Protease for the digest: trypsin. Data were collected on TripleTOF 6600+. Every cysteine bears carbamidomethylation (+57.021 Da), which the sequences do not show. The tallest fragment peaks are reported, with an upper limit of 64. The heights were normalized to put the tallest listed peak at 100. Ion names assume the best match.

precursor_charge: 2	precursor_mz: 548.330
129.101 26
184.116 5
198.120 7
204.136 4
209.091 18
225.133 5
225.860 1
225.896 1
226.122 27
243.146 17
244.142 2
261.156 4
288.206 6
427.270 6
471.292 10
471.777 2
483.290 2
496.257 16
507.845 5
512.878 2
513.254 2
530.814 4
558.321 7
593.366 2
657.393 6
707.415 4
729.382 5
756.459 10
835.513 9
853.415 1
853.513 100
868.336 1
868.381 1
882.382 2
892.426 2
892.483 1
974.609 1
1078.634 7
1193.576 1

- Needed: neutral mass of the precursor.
  1094.645 Da. Working: subtract the proton mass 1.00728 from the m/z, then multiply by 2.

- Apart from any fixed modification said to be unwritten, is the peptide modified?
  None.

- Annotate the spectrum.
  261.156 is y2, 471.292 is y4, 558.321 is y5, 657.393 is y6, 756.459 is y7, 853.513 is y8, 243.146 is b2, 835.513 is b8, 129.101 is y1-H2O, 225.133 is b2-H2O, 226.122 is b2-NH3, 593.366 is int PVVSPL

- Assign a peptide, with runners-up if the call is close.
  NKPVVSPLNK
Match probability: 0.99